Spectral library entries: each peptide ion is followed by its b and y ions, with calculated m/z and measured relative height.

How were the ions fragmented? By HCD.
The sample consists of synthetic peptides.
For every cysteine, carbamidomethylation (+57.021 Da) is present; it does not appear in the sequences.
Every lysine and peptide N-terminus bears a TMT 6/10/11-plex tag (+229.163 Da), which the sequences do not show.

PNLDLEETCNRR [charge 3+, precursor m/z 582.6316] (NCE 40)
166.114 = 2 (y2^2+)
175.119 = 52 (y1)
223.135 = 2 (y3^2+)
303.150 = 3 (y4^2+)
331.220 = 2 (y2)
353.674 = 20 (y5^2+)
418.196 = 14 (y6^2+)
441.266 = 35 (b2)
445.263 = 1 (y3)
482.717 = 4 (y7^2+)
539.259 = 36 (y8^2+)
554.350 = 18 (b3)
596.772 = 2 (y9^2+)
605.294 = 1 (y4)
653.314 = 2 (y10^2+)
669.377 = 100 (b4)
706.341 = 3 (y5)
710.336 = 4 (y11^2+)
782.461 = 18 (b5)
786.388 = 11 (b11^2+)
835.384 = 3 (y6)
911.504 = 13 (b6)
1040.546 = 5 (b7)
1077.511 = 2 (y8)
1415.667 = 1 (b10)

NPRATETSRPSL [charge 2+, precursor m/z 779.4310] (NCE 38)
219.134 = 7 (y2)
316.187 = 34 (y3)
344.213 = 48 (b1)
472.288 = 4 (y4)
500.275 = 4 (b7^2+)
543.791 = 4 (b8^2+)
559.320 = 6 (y5)
597.367 = 7 (b3)
607.828 = 45 (y11^2+)
621.841 = 100 (b9^2+)
660.367 = 26 (y6)
670.368 = 4 (b10^2+)
713.884 = 32 (b11^2+)
890.458 = 8 (y8)
898.494 = 17 (b6)
961.495 = 15 (y9)
1086.574 = 7 (b8)
1214.649 = 4 (y11)

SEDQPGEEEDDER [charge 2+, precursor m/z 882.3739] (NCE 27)
175.119 = 16 (y1)
304.162 = 95 (y2)
317.202 = 4 (b1)
419.188 = 29 (y3)
446.245 = 10 (b2)
534.215 = 7 (y4)
561.272 = 100 (b3)
663.258 = 7 (y5)
689.330 = 36 (b4)
792.301 = 8 (y6)
972.447 = 12 (b7)
978.365 = 4 (y8)
1075.417 = 25 (y9)
1101.490 = 11 (b8)
1203.476 = 47 (y10)
1230.532 = 5 (b9)
1318.503 = 8 (y11)
1345.559 = 21 (b10)
1460.586 = 67 (b11)
1589.629 = 11 (b12)

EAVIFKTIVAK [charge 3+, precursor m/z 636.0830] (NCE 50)
359.213 = 65 (b1)
376.276 = 23 (y1)
430.250 = 100 (b2)
447.313 = 28 (y2)
529.318 = 88 (b3)
546.381 = 18 (y3)
573.868 = 7 (b6^2+)
624.392 = 6 (b7^2+)
642.402 = 40 (b4)
659.465 = 6 (y4)
680.934 = 1 (b8^2+)
760.513 = 9 (y5)
774.518 = 2 (y10^2+)
789.471 = 14 (b5)

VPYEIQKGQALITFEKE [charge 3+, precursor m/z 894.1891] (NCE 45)
329.239 = 100 (b1)
426.291 = 4 (b2)
505.318 = 35 (y2)
589.355 = 10 (b3)
634.361 = 17 (y3)
687.413 = 3 (b8^2+)
718.397 = 22 (b4)
751.443 = 5 (b9^2+)
781.429 = 13 (y4)
786.961 = 6 (b10^2+)
831.481 = 6 (b5)
882.477 = 19 (y5)
959.540 = 4 (b6)
995.561 = 7 (y6)
1046.606 = 5 (y14^2+)
1108.645 = 3 (y7)
1179.682 = 4 (y8)
1364.762 = 3 (y10)